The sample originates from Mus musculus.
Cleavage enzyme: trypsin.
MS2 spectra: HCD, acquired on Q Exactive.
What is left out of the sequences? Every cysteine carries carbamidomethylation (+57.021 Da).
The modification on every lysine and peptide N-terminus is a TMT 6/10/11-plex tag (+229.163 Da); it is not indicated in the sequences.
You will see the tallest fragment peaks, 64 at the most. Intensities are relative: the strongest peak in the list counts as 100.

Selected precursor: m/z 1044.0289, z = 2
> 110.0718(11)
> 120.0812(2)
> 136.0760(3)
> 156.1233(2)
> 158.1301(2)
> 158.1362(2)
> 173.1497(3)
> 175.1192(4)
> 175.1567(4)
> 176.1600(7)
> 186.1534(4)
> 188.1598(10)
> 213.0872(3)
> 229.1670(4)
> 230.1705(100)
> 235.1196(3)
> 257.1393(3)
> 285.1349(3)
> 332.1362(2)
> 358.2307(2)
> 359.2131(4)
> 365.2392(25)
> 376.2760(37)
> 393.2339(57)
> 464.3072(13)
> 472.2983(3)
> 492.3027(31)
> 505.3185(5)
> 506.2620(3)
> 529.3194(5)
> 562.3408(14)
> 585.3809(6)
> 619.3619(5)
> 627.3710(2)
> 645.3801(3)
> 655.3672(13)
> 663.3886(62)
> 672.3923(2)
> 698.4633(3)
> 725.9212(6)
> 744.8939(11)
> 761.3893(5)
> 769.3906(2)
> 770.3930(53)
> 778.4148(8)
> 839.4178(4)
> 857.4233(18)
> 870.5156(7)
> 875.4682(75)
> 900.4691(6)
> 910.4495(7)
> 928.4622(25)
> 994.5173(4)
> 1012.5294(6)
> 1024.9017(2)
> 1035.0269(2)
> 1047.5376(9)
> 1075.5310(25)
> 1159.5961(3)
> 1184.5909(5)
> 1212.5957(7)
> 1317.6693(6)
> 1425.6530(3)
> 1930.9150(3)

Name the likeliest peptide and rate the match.
YVYDSAFHPDTGEK
Estimated probability: 99%

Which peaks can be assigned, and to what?
376.2760 y1, 505.3185 y2, 562.3408 y3, 663.3886 y4, 778.4148 y5, 875.4682 y6, 1012.5294 y7, 1159.5961 y8, 1317.6693 y10, 393.2339 b1, 492.3027 b2, 655.3672 b3, 770.3930 b4, 857.4233 b5, 928.4622 b6, 1075.5310 b7, 1212.5957 b8, 645.3801 y4-H2O, 761.3893 y5-NH3, 994.5173 y7-H2O, 839.4178 b5-H2O, 910.4495 b6-H2O, 365.2392 a1, 464.3072 a2, 627.3710 a3, 900.4691 a6, 1047.5376 a7, 1184.5909 a8, 1035.0269 precursor-H2O++, 213.0872 int(PD), 235.1196 int(HP), 257.1393 int(FH-CO), 285.1349 int(FH), 110.0718 imm(H), 120.0812 imm(F), 136.0760 imm(Y), 230.1705 cleaved tag

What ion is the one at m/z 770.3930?
The ion observed at m/z 770.3930 is b4. It represents the first 4 residues (YVYD), charge 1+.

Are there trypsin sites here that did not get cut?
Count: 0.

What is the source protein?
Sideroflexin-3 (Sfxn3, Q91V61), residues 72 to 85.

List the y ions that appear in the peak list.
y1, y2, y3, y4, y5, y6, y7, y8 and y10.